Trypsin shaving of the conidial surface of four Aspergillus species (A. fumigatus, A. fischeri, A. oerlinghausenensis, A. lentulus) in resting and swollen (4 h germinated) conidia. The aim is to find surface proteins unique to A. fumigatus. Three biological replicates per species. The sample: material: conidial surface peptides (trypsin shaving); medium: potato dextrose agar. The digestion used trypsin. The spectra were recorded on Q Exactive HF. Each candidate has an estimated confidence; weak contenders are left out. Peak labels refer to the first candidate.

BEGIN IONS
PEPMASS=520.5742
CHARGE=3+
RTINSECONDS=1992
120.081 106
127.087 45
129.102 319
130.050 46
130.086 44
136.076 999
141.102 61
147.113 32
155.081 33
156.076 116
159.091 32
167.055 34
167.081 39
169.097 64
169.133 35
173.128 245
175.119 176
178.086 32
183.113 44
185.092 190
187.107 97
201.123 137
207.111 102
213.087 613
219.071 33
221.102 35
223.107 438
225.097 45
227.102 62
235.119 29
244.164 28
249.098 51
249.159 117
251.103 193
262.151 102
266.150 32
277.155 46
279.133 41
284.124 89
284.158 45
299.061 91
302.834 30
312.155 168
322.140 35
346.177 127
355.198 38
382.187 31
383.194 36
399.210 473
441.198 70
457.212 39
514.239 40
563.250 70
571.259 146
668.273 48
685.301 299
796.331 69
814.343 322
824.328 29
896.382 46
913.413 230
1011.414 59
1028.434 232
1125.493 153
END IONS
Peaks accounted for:
mz,ion
175.119,y1 +R
262.151,y2 +S
399.210,y3 +H
514.239,y4 +D
571.259,y5 +G
685.301,y6 +N
814.343,y7 +E
913.413,y8 +V
457.212,y8 2+
1028.434,y9 +D
1125.493,y10 +P
563.250,y10 2+
201.123,b2 +IS
382.187,y3-NH3
668.273,y6-NH3
796.331,y7-H2O
896.382,y8-NH3
1011.414,y9-NH3
183.113,b2-H2O
346.177,b3-H2O
173.128,a2
141.102,internal-AP-CO
169.097,internal-AP
185.092,internal-PD-CO
213.087,internal-PD
223.107,internal-SY-CO
225.097,internal-HS
251.103,internal-SY
284.124,internal-APD
312.155,internal-PDV
322.140,internal-SYA
383.194,internal-APDV
441.198,internal-PDVE
136.076,imm(Y)
Call: ISYAPDVENGDHSR
Assignment confidence: near certain, 99%
Monoisotopic mass: 1558.7012 Da
Precursor error: -0.3 ppm
Matched intensity: 77%
Backbone bonds with an ion: 11 of 13
Measured neutral mass: 1558.701 Da
Order taken from the database: I1-S2, Y3-A4